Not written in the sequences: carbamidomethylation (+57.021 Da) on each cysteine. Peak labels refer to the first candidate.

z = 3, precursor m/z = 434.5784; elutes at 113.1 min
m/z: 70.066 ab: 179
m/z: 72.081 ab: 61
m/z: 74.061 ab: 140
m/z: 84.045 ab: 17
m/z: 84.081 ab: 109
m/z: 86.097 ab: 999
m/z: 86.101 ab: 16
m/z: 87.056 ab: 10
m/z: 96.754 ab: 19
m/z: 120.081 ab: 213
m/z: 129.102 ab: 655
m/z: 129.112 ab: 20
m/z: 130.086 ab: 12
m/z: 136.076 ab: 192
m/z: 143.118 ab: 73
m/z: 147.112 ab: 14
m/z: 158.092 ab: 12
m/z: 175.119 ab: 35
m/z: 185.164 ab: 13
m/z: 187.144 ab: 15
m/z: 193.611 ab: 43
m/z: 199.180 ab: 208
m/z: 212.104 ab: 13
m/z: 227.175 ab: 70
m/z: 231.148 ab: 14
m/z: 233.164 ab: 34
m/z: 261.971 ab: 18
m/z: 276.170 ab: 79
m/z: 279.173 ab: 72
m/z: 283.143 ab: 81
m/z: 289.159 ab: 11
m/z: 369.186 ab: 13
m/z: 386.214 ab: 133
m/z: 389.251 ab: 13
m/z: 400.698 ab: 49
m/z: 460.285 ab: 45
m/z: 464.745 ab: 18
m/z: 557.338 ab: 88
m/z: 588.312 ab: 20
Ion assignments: 70.066 P immonium; 74.061 T immonium; 84.081 K-NH3 immonium; 86.097 L/I immonium; 87.056 N immonium; 120.081 F immonium; 129.112 R immonium; 158.092 y1-NH3; 175.119 y1; 193.611 y3++; 199.180 a2; 212.104 PN internal; 227.175 b2; 276.170 FK internal; 289.159 y2; 369.186 y3-NH3; 386.214 y3; 400.698 y7++; 464.745 y8++; 588.312 y5
Possible identities:
1. LLFKPDTTPNR - confident
Calculated mass: 1300.7139 Da | Precursor error: -0.4 ppm | Cleavages seen: 7 of 10 | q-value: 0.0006 | Source protein: MOSC domain-containing protein (TRIADDRAFT_24819, B3RWG5) | Stretches of unproven order: P5-D6

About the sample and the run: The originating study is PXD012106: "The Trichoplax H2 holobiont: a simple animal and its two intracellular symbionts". Derived from Trichoplax sp. H2. The sample: material: whole animals. Enzymatic digestion was performed using trypsin. MS2 spectra: HCD, acquired on Q Exactive.